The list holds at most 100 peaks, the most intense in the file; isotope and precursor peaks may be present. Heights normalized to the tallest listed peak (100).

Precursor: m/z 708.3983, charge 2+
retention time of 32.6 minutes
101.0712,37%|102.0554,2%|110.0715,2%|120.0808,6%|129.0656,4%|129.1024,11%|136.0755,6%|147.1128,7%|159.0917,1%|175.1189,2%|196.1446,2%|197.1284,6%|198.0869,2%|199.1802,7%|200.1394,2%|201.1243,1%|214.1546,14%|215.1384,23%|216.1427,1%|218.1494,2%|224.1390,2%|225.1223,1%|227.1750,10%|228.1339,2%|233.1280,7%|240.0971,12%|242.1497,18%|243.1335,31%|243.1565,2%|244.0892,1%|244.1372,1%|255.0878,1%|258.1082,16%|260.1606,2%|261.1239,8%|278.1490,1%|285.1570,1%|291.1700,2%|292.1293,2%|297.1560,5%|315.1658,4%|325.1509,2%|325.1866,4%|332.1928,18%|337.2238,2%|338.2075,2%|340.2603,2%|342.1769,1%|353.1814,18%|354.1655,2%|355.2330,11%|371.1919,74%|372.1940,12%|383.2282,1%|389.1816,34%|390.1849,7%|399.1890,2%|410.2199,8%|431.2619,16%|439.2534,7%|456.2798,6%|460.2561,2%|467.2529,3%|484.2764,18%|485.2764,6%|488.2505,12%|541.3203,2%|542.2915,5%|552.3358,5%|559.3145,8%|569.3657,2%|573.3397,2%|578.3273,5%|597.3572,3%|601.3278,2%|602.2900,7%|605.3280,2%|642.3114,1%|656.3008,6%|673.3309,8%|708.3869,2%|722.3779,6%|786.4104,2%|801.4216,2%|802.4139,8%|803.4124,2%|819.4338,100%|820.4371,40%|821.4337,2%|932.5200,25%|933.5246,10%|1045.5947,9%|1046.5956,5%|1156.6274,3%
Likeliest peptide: IEQLLPYQVNAK (confidence 99%)
PTMs: none
Molecular formula: C65H106N16O19
Theoretical neutral mass: 1414.7820 Da
Backbone bonds with an ion: 10 of 11
Neutral mass: 1414.782 Da
Ion assignments: 101.0712: imm. Q, 102.0554: imm. E, 129.1024: y1-H2O, 136.0755: imm. Y, 147.1128: y1, 199.1802: internal LL-CO, 200.1394: y2-H2O, 201.1243: y2-NH3, 214.1546: internal QL-CO, 215.1384: a2, 216.1427: a2 isotope, 218.1494: y2, 225.1223: b2-H2O, 227.1750: internal LL, 228.1339: internal QV, 233.1280: internal PY-CO, 240.0971: internal EQ-H2O, 242.1497: internal QL, 243.1335: b2, 244.1372: b2 isotope, 258.1082: internal EQ, 261.1239: internal PY, 285.1570: internal VNA, 292.1293: internal YQ, 315.1658: y3-NH3, 332.1928: y3, 342.1769: internal QVN, 353.1814: b3-H2O, 354.1655: b3-NH3, 355.2330: internal QLL, 371.1919: b3, 372.1940: b3 isotope, 389.1816: internal PYQ, 390.1849: internal PYQ isotope, 410.2199: y7^2, 431.2619: y4, 456.2798: a4, 467.2529: b4-NH3, 484.2764: b4, 485.2764: b4 isotope, 488.2505: internal PYQV, 542.2915: y5-NH3, 559.3145: y5, 569.3657: a5, 597.3572: b5, 602.2900: internal PYQVN, 673.3309: internal PYQVNA, 722.3779: y6, 802.4139: y7-NH3, 803.4124: y7-NH3 isotope, 819.4338: y7, 820.4371: y7 isotope, 821.4337: y7 2nd isotope, 932.5200: y8, 933.5246: y8 isotope, 1045.5947: y9, 1046.5956: y9 isotope, 1156.6274: y10-NH3

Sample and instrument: Peptides were generated by digestion with trypsin. Recorded on Q Exactive.